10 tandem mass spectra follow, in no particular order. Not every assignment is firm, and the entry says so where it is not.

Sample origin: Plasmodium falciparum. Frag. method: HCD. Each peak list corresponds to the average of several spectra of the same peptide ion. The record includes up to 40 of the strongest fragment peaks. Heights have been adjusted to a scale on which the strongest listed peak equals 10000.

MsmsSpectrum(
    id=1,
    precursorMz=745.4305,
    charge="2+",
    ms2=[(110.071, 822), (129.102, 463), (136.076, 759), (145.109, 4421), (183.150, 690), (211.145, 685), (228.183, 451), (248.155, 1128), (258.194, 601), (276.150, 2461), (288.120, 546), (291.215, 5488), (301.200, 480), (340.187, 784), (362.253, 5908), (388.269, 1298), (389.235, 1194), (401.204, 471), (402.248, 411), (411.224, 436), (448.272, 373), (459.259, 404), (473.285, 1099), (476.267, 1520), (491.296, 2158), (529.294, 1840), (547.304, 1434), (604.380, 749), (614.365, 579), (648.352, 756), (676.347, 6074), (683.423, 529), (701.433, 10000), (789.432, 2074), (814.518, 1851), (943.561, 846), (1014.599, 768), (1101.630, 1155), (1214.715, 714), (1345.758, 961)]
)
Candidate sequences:
1. (itraq4)-MLSAELPLEAK(itraq4) (0.99)
Modified residues: an iTRAQ 4-plex tag on the N-terminus and an iTRAQ 4-plex tag on K11 | Formula: C61[13C]6H116N14[15N]2O19S | Theoretical neutral mass: 1488.8465 Da
Assigned peaks:
m/z 701.43: y5+
m/z 676.35: b5+
m/z 362.25: y2+
m/z 291.22: y1+
m/z 145.11: whole tag
m/z 276.15: b1+
m/z 491.30: y3+
m/z 789.43: b6+
m/z 814.52: y6+
m/z 529.29: b4-H2O+
m/z 476.27: b3+
m/z 547.30: b4+
m/z 389.24: b2+
m/z 1101.63: y9+
m/z 248.16: a1+
m/z 473.29: y3-H2O+
m/z 943.56: y7+
m/z 340.19: internal ELP
m/z 1014.60: y8+
m/z 648.35: a5+
m/z 604.38: y4+
m/z 1214.72: y10+
m/z 183.15: internal LP-CO
m/z 211.15: internal LP
m/z 288.12: internal SAE
m/z 683.42: y5-H2O+
m/z 401.20: internal LSAE
m/z 411.22: internal AELP
m/z 448.27: a3+

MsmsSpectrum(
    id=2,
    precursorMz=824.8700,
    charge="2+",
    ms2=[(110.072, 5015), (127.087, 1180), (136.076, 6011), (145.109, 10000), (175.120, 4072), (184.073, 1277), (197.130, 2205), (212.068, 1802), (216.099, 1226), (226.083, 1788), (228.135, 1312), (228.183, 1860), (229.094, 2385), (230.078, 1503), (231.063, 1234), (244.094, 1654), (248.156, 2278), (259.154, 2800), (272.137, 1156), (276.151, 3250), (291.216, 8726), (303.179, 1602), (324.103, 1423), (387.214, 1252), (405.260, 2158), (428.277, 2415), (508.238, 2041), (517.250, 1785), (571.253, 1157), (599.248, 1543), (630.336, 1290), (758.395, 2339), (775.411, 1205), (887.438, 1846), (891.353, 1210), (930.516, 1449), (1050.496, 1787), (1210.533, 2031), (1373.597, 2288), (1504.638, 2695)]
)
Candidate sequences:
1. (itraq4)-MYC(cam)YEQINNNR (0.99)
Modified residues: an iTRAQ 4-plex tag on the N-terminus and carbamidomethylation on C3 | Formula: C66[13C]3H105N20[15N]O22S2 | Theoretical neutral mass: 1647.7255 Da
Assigned peaks:
m/z 145.11: whole tag
m/z 136.08: immonium Y
m/z 175.12: y1+
m/z 276.15: b1+
m/z 758.40: y6+
m/z 1373.60: y10+
m/z 248.16: a1+
m/z 1210.53: y9+
m/z 887.44: y7+
m/z 1050.50: y8+
m/z 517.25: y4+
m/z 599.25: b3+
m/z 630.34: y5+
m/z 891.35: b5+
m/z 571.25: a3+
m/z 272.14: y2-NH3+

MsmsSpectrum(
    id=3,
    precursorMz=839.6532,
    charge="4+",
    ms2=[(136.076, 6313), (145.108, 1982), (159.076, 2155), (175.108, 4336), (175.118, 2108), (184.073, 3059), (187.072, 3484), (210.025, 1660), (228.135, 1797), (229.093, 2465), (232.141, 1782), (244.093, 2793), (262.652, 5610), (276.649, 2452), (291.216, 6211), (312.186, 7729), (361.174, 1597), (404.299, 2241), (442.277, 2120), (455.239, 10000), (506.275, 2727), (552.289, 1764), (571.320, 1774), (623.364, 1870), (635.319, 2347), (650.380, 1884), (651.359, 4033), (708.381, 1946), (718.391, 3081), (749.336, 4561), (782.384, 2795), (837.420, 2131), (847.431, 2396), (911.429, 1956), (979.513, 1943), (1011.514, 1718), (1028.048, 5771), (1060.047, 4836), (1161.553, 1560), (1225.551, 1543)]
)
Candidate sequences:
1. (itraq4)-SPGS(ph)PVGEGTGSPPK(itraq4)WQIGEQEFEALM(ox)R (0.95)
Modified residues: an iTRAQ 4-plex tag on the N-terminus, phosphorylation on S4, an iTRAQ 4-plex tag on K15 and oxidation on M27 | Formula: C138[13C]6H224N37[15N]2O49PS | Theoretical neutral mass: 3354.5835 Da
Assigned peaks:
m/z 455.24: b4-H3PO4+
m/z 1028.05: y16-CH4SO++
m/z 1060.05: y16++
m/z 749.34: b6+
m/z 651.36: b6-H3PO4+
m/z 718.39: y6-CH4SO+
m/z 782.38: y6+
m/z 244.09: internal GEG
m/z 506.28: y4+
m/z 847.43: y7-CH4SO+
m/z 635.32: y5+
m/z 837.42: b8-H3PO4+
m/z 442.28: y4-CH4SO+
m/z 175.12: y1+
m/z 145.11: whole tag
m/z 911.43: y7+
m/z 708.38: b7-H3PO4+
m/z 979.51: y15-CH4SO++
m/z 232.14: b1+
m/z 571.32: y5-CH4SO+
m/z 552.29: b5-H3PO4+
m/z 1011.51: y15++
m/z 1161.55: y10-CH4SO+
m/z 1225.55: y10+

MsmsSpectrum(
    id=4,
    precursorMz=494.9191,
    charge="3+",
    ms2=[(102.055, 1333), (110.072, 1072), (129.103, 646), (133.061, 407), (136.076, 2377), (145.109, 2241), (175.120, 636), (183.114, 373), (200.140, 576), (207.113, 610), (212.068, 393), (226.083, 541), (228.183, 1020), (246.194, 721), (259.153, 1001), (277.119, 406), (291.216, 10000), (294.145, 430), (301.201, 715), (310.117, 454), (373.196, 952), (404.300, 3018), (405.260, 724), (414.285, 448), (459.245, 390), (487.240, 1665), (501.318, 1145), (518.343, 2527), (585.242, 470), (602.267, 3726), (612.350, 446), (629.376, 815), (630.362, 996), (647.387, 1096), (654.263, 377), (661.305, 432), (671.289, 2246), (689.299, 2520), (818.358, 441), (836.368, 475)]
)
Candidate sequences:
1. (itraq4)-NNNDSFENLK(itraq4) (0.99)
Modified residues: an iTRAQ 4-plex tag on the N-terminus and an iTRAQ 4-plex tag on K10 | Formula: C57[13C]6H99N17[15N]2O22 | Theoretical neutral mass: 1481.7354 Da
Assigned peaks:
m/z 291.22: y1+
m/z 602.27: b4+
m/z 404.30: y2+
m/z 518.34: y3+
m/z 689.30: b5+
m/z 671.29: b5-H2O+
m/z 145.11: whole tag
m/z 487.24: b3+
m/z 102.06: immonium E
m/z 501.32: y3-NH3+
m/z 647.39: y4+
m/z 259.15: b1+
m/z 630.36: y4-NH3+
m/z 373.20: b2+
m/z 629.38: y4-H2O+
m/z 836.37: b6+
m/z 585.24: b4-NH3+
m/z 818.36: b6-H2O+
m/z 661.31: a5+
m/z 277.12: internal FE
m/z 459.25: a3+

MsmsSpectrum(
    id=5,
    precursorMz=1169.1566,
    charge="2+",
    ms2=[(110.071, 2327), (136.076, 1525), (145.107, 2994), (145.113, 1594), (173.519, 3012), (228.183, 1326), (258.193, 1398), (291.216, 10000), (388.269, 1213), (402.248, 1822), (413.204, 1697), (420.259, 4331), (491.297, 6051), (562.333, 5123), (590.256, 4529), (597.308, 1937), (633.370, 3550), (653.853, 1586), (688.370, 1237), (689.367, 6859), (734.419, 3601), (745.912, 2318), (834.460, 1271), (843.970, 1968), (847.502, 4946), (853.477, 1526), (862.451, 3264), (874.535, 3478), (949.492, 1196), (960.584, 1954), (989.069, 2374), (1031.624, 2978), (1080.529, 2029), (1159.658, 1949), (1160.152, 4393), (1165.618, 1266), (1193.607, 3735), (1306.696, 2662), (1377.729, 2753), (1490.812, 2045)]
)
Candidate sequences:
1. (itraq4)-TDNDK(itraq4)SMLLAILTAAAEK(itraq4) (0.99)
Modified residues: an iTRAQ 4-plex tag on the N-terminus, an iTRAQ 4-plex tag on K5 and an iTRAQ 4-plex tag on K18 | Formula: C93[13C]9H177N24[15N]3O32S | Theoretical neutral mass: 2336.2987 Da
Assigned peaks:
m/z 291.22: y1+
m/z 689.37: b10++
m/z 491.30: y3+
m/z 562.33: y4+
m/z 847.50: y7+
m/z 590.26: b4+
m/z 1160.15: prec-H2O++
m/z 420.26: y2+
m/z 1193.61: b8+
m/z 734.42: y6+
m/z 633.37: y5+
m/z 874.54: y14++
m/z 862.45: b5+
m/z 145.11: whole tag
m/z 1031.62: y9+
m/z 1377.73: b10+
m/z 1306.70: b9+
m/z 989.07: y16++
m/z 745.91: b11++
m/z 1490.81: b11+
m/z 1080.53: b7+
m/z 843.97: b13-H2O++
m/z 960.58: y8+
m/z 402.25: y2-H2O+
m/z 653.85: b9++
m/z 834.46: a5+
m/z 1165.62: a8+
m/z 949.49: b6+

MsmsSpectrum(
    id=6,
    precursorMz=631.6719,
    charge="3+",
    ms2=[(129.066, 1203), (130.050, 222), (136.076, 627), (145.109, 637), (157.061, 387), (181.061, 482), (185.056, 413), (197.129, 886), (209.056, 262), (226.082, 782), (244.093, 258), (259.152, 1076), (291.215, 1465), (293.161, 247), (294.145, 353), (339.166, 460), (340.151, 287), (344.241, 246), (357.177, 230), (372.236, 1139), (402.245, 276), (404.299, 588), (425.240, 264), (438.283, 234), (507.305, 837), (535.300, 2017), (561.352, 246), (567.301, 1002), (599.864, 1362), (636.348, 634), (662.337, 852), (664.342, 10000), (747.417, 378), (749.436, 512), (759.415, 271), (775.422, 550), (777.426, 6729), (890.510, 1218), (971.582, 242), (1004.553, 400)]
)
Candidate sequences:
1. (itraq4)-NIYELINEIIY(ph)K(itraq4) (0.98)
Modified residues: an iTRAQ 4-plex tag on the N-terminus, phosphorylation on Y11 and an iTRAQ 4-plex tag on K12 | Formula: C80[13C]6H138N17[15N]2O26P | Theoretical neutral mass: 1891.9940 Da
Assigned peaks:
m/z 664.34: b4+
m/z 777.43: b5+
m/z 535.30: b3+
m/z 291.22: y1+
m/z 890.51: b6+
m/z 372.24: b2+
m/z 259.15: b1+
m/z 507.31: a3+
m/z 226.08: internal NE-H2O
m/z 145.11: whole tag
m/z 636.35: a4+
m/z 136.08: immonium Y
m/z 749.44: a5+
m/z 339.17: internal INE-H2O
m/z 1004.55: b7+
m/z 759.42: b5-H2O+
m/z 244.09: internal NE
m/z 344.24: a2+
m/z 357.18: internal INE

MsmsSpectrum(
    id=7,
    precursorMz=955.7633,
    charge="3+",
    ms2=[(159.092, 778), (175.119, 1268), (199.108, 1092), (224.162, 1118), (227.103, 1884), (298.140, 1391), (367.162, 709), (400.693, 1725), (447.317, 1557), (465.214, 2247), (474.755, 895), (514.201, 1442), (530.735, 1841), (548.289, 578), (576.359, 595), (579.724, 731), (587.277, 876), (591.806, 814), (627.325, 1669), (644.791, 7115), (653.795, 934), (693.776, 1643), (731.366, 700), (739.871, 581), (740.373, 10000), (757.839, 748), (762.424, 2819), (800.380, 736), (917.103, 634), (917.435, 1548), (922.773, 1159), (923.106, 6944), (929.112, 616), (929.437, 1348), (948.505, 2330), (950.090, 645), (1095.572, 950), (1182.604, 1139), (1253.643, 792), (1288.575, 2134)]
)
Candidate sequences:
1. (itraq4)-S(ph)NSRNDEMLDPEASFWGEEK(itraq4)R (0.60)
2. (itraq4)-SNS(ph)RNDEMLDPEASFWGEEK(itraq4)R (0.40)
Positional isomers that this scan does not fully resolve.
Assigned peaks (top candidate):
m/z 740.37: y11++
m/z 644.79: b10-H3PO4++
m/z 923.11: prec-H3PO4+++
m/z 762.42: y5+
m/z 948.51: y6+
m/z 465.21: b7-H3PO4++
m/z 1288.58: b10-H3PO4+
m/z 227.10: internal PE
m/z 530.74: b8-H3PO4++
m/z 400.69: b6-H3PO4++
m/z 627.33: y9++
m/z 693.78: b10++
m/z 447.32: y2+
m/z 514.20: b7++
m/z 298.14: internal PEA
m/z 175.12: y1+
m/z 1182.60: y8+
m/z 224.16: y2++
m/z 199.11: internal PE-CO
m/z 1095.57: y7+
m/z 474.76: y6++
m/z 587.28: b9-H3PO4++
m/z 591.81: y8++
m/z 1253.64: y9+
m/z 159.09: immonium W
m/z 757.84: b12-H3PO4++
m/z 800.38: b6-H3PO4+
m/z 579.72: b8++
m/z 731.37: y11-H2O++
m/z 950.09: prec-NH3+++
m/z 576.36: y3+
m/z 548.29: y7++

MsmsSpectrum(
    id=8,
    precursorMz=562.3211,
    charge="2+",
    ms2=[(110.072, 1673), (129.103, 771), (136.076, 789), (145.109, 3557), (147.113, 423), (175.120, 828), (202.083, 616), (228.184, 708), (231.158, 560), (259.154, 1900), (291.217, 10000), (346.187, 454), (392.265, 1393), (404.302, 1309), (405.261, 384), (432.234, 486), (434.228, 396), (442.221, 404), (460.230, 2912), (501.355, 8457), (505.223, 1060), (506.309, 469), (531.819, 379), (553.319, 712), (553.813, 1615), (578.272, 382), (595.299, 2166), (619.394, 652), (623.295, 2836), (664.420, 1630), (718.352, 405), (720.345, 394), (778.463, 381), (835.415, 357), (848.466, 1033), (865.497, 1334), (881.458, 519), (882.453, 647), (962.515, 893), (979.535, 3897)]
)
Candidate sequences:
1. (itraq4)-NSNYPIK(itraq4) (0.99)
Modified residues: an iTRAQ 4-plex tag on the N-terminus and an iTRAQ 4-plex tag on K7 | Formula: C45[13C]6H82N12[15N]2O14 | Theoretical neutral mass: 1122.6277 Da
Assigned peaks:
m/z 291.22: y1+
m/z 501.36: y3+
m/z 145.11: whole tag
m/z 460.23: b3+
m/z 623.30: b4+
m/z 595.30: a4+
m/z 259.15: b1+
m/z 664.42: y4+
m/z 553.81: prec-NH3++
m/z 865.50: y6+
m/z 404.30: y2+
m/z 848.47: y6-NH3+
m/z 136.08: immonium Y
m/z 553.32: prec-H2O++
m/z 202.08: internal SN
m/z 231.16: a1+
m/z 432.23: a3+
m/z 346.19: b2+
m/z 442.22: b3-H2O+
m/z 720.35: b5+
m/z 778.46: y5+

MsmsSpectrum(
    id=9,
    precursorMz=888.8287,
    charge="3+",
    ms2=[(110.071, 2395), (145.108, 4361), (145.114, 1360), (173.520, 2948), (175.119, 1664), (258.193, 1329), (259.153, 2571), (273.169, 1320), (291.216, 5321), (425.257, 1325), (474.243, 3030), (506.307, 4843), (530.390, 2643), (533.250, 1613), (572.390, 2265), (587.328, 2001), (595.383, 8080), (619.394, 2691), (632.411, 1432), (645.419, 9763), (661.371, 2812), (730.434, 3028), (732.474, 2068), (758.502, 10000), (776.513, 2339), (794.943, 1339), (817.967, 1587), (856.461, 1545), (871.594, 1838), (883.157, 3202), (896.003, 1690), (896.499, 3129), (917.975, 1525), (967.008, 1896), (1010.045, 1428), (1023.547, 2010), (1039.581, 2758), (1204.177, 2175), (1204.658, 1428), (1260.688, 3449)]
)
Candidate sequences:
1. (itraq4)-NTNITSVGVK(itraq4)GENC(cam)AVIISQK(itraq4) (0.90)
Modified residues: an iTRAQ 4-plex tag on the N-terminus, an iTRAQ 4-plex tag on K10, carbamidomethylation on C14 and an iTRAQ 4-plex tag on K21 | Formula: C105[13C]9H198N31[15N]3O36S | Theoretical neutral mass: 2663.4642 Da
Assigned peaks:
m/z 291.22: y1+
m/z 506.31: y3+
m/z 145.11: whole tag
m/z 883.16: prec-NH3+++
m/z 896.50: y14++ M+1
m/z 474.24: b3+
m/z 1039.58: y17++
m/z 619.39: y4+
m/z 259.15: b1+
m/z 732.47: y5+
m/z 1023.55: b17++
m/z 587.33: b4+
m/z 967.01: b16++
m/z 896.00: y14++
m/z 817.97: y12++
m/z 856.46: b7-H2O+

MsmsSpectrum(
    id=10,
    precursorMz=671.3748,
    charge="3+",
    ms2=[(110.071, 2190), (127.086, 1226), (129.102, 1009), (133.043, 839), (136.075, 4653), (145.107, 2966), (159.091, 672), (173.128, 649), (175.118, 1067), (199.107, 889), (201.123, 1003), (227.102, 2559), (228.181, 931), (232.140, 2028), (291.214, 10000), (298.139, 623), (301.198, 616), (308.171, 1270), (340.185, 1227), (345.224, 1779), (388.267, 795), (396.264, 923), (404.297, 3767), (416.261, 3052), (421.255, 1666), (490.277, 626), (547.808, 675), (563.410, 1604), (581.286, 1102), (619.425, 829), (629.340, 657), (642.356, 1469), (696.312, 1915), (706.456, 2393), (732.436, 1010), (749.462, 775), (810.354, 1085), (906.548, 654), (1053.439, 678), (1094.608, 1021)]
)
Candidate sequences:
1. (itraq4)-SIAPELYGMDEVK(itraq4)K(itraq4) (0.99)
Modified residues: an iTRAQ 4-plex tag on the N-terminus, an iTRAQ 4-plex tag on K13 and an iTRAQ 4-plex tag on K14 | Formula: C82[13C]9H150N19[15N]3O26S | Theoretical neutral mass: 2011.1025 Da
Assigned peaks:
m/z 291.21: y1+
m/z 136.08: immonium Y
m/z 416.26: b3+
m/z 145.11: whole tag
m/z 227.10: internal PE
m/z 232.14: b1+
m/z 345.22: b2+
m/z 563.41: y2+
m/z 642.36: b5+
m/z 340.19: internal PEL
m/z 1094.61: y7+
m/z 396.26: y4++
m/z 199.11: internal PE-CO
m/z 388.27: a3+
m/z 547.81: y7++
m/z 629.34: y8++
m/z 906.55: y5+
m/z 298.14: internal APE